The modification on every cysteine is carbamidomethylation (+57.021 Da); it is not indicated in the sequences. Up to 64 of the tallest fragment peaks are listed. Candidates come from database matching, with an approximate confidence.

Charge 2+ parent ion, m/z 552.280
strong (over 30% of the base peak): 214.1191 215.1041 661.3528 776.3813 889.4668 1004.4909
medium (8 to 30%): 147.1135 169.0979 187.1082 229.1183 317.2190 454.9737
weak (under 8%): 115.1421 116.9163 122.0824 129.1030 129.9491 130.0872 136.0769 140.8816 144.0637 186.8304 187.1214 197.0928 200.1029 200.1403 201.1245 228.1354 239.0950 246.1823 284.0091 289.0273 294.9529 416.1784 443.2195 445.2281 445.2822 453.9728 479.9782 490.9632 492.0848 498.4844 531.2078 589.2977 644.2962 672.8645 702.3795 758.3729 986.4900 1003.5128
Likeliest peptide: VN[Deamidated]LDSEQAVK - 85%; something unlisted - 15%
Calculated monoisotopic mass: 1102.5506 Da
Intensity explained: 74%
From protein: DNA polymerase delta subunit 3 (POLD3, Q15054)
Protein positions: 249-258
Protein's organism: Homo sapiens
Order not fixed by the main ion series: S5-E6
Interpreted peaks: {"y1-18": 129.1030, "y1-17": 130.0872, "y1": 147.1135, "a2": 187.1082, "b2-18": 197.0928, "int QA": 200.1029, "int N[Deamidated]L-28": 201.1245, "b2": 215.1041, "int N[Deamidated]L": 229.1183, "y2": 246.1823, "y3": 317.2190, "int SEQA": 416.1784, "b4": 443.2195, "y4": 445.2822, "y6": 661.3528, "y7-18": 758.3729, "y7": 776.3813, "y8": 889.4668, "y9-18": 986.4900, "y9": 1004.4909}

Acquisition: The sample was obtained from Homo sapiens. Enzymatic digestion was performed using trypsin. Ion dissociation was performed by HCD.